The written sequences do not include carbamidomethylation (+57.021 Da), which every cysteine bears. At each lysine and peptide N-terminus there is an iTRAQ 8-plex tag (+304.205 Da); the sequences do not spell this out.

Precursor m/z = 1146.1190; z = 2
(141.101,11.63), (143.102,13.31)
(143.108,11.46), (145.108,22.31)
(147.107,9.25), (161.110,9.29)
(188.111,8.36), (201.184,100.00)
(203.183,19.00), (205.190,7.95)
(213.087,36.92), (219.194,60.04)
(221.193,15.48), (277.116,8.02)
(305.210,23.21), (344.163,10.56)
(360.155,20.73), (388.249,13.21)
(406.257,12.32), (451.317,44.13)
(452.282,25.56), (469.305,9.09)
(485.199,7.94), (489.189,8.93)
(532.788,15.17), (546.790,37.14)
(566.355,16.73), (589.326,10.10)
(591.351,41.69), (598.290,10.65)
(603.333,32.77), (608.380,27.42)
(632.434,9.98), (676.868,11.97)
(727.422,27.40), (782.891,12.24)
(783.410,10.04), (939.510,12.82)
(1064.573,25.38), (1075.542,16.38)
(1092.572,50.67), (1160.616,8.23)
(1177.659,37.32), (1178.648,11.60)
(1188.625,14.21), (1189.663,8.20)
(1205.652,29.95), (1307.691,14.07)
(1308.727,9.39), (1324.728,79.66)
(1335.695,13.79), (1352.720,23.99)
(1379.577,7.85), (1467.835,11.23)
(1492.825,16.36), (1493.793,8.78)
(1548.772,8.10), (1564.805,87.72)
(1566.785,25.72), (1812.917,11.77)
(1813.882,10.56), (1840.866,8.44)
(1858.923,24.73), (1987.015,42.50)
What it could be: {"FRPSGGGELFPDFQ(deam)K": "98%"}
Elemental formula: C92[13C]14H159N25[15N]2O29; Theoretical neutral mass: 2290.2207 Da; Explained intensity: 50%; Cleavages seen: 7 of 14; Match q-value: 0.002; From protein: Uncharacterized protein (PTTT1_LOCUS39312, A0A8J9TIT4); Position in protein: 154-168; Order taken from the database: P3-E8, P11-D12, F13-Q14
Assigned peaks: {"451.317": "y1 +K", "727.422": "y3 +FQ(deam)", "939.510": "y5 +PD", "452.282": "b1 +F", "608.380": "b2 +R", "1092.572": "b8", "546.790": "b8^2", "1205.652": "b9 +L", "603.333": "b9^2", "1352.720": "b10 +F", "676.868": "b10^2", "1564.805": "b12 +PD", "591.351": "b2-17", "1075.542": "b8-17", "1188.625": "b9-17", "1335.695": "b10-17", "1064.573": "a8", "1177.659": "a9", "1324.728": "a10", "360.155": "int(FPD)", "485.199": "int(PSGGGE)", "305.210": "tag ion"}

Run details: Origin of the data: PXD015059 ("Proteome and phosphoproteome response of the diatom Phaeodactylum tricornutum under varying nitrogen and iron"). The specimen is from Phaeodactylum tricornutum. Recorded for this sample: material: cells. Digestion of the proteins employed trypsin. Data were collected on LTQ Orbitrap Velos.